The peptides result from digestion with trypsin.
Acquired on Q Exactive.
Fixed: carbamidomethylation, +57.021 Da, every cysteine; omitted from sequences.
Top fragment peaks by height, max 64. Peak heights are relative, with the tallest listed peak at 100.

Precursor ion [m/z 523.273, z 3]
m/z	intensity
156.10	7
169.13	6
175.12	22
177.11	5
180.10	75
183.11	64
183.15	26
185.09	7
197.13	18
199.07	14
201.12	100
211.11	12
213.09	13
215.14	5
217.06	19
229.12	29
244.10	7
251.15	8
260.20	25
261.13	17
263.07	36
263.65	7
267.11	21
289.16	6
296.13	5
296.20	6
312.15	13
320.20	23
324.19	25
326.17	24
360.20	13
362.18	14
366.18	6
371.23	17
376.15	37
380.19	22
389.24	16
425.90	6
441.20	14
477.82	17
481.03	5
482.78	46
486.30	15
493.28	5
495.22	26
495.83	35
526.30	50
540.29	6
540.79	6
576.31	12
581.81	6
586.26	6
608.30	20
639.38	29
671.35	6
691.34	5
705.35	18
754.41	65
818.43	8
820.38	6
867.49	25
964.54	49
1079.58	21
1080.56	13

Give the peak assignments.
y2+ +LK (260.20), y3+ +E (389.24), y4+ +H (526.30), y4++ (263.65), y5+ +I (639.38), y5++ (320.20), y6+ +D (754.41), y7+ +I (867.49), y8+ +P (964.54), y8++ (482.78), y9+ +D (1079.58), y9++ (540.29), b2+ +EV (229.12), y3-H2O+ (371.23), b2-H2O+ (211.11), b3-H2O+ (324.19), b5-H2O+ (586.26), a2+ (201.12), int DP-CO (185.09), int DP (213.09), int IH (251.15), int LM(ox) (261.13), int M(ox)D (263.07), int HE (267.11), int DPI (326.17), int IHE-H2O (362.18), int DIH (366.18), int LM(ox)D (376.15), int IHE (380.19), int DPID (441.20), int DIHE (495.22), int PIDIH (576.31), int PIDIHE (705.35), y9++ iso1 (540.79)

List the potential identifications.
EVLM(ox)DPIDIHELK - near certain